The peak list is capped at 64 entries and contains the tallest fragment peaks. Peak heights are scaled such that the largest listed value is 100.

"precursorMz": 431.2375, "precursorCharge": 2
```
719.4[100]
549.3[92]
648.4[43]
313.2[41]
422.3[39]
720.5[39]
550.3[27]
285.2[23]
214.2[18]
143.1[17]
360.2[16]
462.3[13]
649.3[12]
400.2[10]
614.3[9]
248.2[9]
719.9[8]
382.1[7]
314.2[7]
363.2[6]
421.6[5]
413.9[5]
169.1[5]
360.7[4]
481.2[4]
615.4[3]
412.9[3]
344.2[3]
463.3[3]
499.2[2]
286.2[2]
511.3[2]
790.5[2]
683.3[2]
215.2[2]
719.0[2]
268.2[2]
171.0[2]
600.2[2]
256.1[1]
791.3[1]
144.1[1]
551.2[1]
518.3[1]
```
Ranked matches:
1) AAAVSVDTK (99%)
Elemental formula: C36H64N10O14
Theoretical neutral mass: 860.4603 Da
Mass error: +0.1 ppm
Matched intensity: 82%
Bond coverage: 7 of 8
Protein: RNA polymerase II degradation factor 1 (DEF1, P35732)
Residues: 163-171
Species: Saccharomyces cerevisiae
Precursor neutral mass: 860.460 Da
Order not fixed by the main ion series: T8-K9
What each peak is: b2 143.1, b3 214.2, y2 248.2, a4 285.2, b4 313.2, y7²⁺ 360.2, y3 363.2, b5 400.2, precursor-H2O²⁺ 422.3, y4 462.3, y4 iso1 463.3, b6-H2O 481.2, b6 499.2, y5 549.3, y5 iso1 550.3, b7 614.3, b7 iso1 615.4, y6 648.4, y6 iso1 649.3, y7 719.4, y8 790.5, y8 iso1 791.3

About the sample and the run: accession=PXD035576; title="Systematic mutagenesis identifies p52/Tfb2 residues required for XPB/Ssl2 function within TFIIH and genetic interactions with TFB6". This one is from Saccharomyces cerevisiae. Experimental condition: material: Rad3-protein A immunoprecipitate (TFIIH) from whole-cell extract; medium: CSM minus leucine; extract: IgG pull-down, TEV elution, trypsin digest. The protease used was trypsin. These spectra were measured on Orbitrap Eclipse. Fragment masses are of low resolution, good to about 0.5 m/z.